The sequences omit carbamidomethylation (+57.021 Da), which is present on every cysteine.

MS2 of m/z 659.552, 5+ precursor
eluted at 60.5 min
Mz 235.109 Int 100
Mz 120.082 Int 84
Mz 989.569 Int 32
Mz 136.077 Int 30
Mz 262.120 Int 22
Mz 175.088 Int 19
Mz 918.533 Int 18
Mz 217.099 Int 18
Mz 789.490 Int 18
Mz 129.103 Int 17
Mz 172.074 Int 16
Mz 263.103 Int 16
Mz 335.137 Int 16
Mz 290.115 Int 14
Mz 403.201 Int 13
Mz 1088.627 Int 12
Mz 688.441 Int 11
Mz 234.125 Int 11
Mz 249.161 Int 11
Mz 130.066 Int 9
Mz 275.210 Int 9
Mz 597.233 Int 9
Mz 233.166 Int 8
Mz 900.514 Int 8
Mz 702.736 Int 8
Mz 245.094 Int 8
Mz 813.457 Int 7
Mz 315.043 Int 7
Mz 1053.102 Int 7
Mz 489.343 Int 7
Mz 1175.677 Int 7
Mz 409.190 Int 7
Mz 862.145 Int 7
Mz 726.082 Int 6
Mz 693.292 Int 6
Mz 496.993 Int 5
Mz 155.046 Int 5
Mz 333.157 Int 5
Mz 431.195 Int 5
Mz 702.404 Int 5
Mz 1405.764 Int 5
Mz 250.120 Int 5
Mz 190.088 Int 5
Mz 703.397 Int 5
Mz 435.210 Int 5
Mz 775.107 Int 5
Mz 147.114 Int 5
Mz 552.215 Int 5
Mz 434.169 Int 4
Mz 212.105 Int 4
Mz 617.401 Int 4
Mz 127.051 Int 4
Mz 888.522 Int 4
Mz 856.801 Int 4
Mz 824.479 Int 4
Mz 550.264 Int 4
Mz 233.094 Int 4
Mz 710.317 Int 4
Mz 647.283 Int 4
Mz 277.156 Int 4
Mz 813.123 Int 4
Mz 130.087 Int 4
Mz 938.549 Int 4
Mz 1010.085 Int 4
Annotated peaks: y1 (147.114), y2 (275.210), y4 (489.343), y5 (617.401), y6 (688.441), y7 (789.490), y8 (918.533), y9 (989.569), y11 (1175.677), y13 (1405.764), y17^2 (938.549), y20^2 (1053.102), y20^3 (702.404), y21^3 (726.082), y22^3 (775.107), y23^3 (813.123), y24^3 (862.145), b2 (263.103), b4 (434.169), b5 (597.233), b6 (710.317), y1-18 (129.103), y1-17 (130.087), y8-18 (900.514), b2-18 (245.094), b6-17 (693.292), a2 (235.109), int(GN) (172.074), int(FN-28) (234.125), int(YL-28) (249.161), int(FN) (262.120), int(YL) (277.156), int(NFA) (333.157), int(GNY) (335.137), int(FNF) (409.190), imm F (120.082), imm Y (136.077), y20^3 M+1 (702.736), y23^3 M+1 (813.457)
Peptide matches:
  DFGNYLFNFASAATKKITESVAETAQTIKK - almost certain
PTMs: none
Molecular formula: C149H233N37O47
Calculated mass: 3292.6980 Da
Matched intensity: 76%
Protein match: Synapse-associated protein 1 (SYAP1, Q96A49)
Organism: Homo sapiens

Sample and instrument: Organism: Homo sapiens. Digest: trypsin. The data were collected using HCD fragmentation.